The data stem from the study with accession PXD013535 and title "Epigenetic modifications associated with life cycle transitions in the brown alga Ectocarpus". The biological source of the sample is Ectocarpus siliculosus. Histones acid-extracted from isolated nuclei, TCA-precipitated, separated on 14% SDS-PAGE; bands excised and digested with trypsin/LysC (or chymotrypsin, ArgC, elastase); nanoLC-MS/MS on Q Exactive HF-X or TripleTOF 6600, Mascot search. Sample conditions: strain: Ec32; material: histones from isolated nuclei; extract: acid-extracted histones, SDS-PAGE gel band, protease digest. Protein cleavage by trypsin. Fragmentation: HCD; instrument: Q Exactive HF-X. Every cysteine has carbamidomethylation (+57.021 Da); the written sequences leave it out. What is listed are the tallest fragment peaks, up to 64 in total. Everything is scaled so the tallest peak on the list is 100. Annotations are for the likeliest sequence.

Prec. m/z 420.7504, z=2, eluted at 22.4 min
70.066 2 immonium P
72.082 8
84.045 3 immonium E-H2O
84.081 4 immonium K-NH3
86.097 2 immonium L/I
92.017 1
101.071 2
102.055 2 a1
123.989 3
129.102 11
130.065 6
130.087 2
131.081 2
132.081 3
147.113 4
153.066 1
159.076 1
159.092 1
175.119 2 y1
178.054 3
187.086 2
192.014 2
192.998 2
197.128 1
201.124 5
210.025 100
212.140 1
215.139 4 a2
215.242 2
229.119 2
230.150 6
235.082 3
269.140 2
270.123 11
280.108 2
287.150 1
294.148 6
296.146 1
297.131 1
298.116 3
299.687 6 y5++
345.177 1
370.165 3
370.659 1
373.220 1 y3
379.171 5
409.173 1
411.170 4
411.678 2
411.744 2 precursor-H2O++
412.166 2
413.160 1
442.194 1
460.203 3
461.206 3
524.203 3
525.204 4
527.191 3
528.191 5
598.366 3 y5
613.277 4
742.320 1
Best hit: ELPKTPR
Confidence in the match: moderate
Measured neutral mass: 839.486 Da